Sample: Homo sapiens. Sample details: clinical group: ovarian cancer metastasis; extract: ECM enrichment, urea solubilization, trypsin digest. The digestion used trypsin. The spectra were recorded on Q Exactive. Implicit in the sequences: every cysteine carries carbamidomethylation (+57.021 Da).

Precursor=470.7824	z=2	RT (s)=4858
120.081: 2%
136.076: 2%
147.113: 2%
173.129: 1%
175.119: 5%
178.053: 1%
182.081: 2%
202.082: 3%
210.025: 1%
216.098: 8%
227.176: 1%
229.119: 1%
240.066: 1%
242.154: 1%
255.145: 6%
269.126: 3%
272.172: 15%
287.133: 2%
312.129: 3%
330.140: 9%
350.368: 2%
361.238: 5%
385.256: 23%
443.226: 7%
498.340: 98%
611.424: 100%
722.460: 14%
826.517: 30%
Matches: {"(+43.01)-ASQIIIPR": 0.90}
PTMs: carbamylation on the N-terminus
Chemical formula: C41H73N13O12
Calculated monoisotopic mass: 939.5502 Da
Precursor mass error: +0.1 ppm
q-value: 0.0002
Order not fixed by the main ion series: none
Annotated peaks: 175.119 (y1); 202.082 (b2); 216.098 (int(SQ)); 227.176 (int(II)); 255.145 (y2-17); 272.172 (y2); 312.129 (b3-18); 330.140 (b3); 385.256 (y3); 443.226 (b4); 498.340 (y4); 611.424 (y5); 722.460 (y6-17); 826.517 (y7)